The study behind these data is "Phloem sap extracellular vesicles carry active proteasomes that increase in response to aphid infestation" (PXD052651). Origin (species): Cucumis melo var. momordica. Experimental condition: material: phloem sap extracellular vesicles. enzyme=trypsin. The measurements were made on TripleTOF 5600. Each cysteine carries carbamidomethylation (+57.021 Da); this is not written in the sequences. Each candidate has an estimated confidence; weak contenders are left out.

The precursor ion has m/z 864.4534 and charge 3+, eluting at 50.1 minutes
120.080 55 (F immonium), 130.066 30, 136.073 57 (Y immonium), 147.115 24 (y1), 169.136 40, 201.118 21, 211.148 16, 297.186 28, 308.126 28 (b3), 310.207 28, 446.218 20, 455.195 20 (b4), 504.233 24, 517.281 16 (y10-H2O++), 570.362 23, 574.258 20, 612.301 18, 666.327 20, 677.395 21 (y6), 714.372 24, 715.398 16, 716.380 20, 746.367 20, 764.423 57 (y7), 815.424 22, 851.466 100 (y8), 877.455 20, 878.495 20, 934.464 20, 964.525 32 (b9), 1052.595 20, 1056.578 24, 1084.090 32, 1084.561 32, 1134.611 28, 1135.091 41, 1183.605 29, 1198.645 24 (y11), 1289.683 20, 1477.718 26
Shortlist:
#1 GSYFPLVLSPSSASFSISSFAQAIK - 0.90
Modifications: none
Molecular formula: C121H183N27O36
Error: +2.5 ppm
Matched intensity: 38%
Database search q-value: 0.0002
Source protein: Clavaminate synthase-like protein (E5676_scaffold347G00420, A0A5A7V0W2)
Taxon: Cucumis melo
Observed mass: 2590.338 Da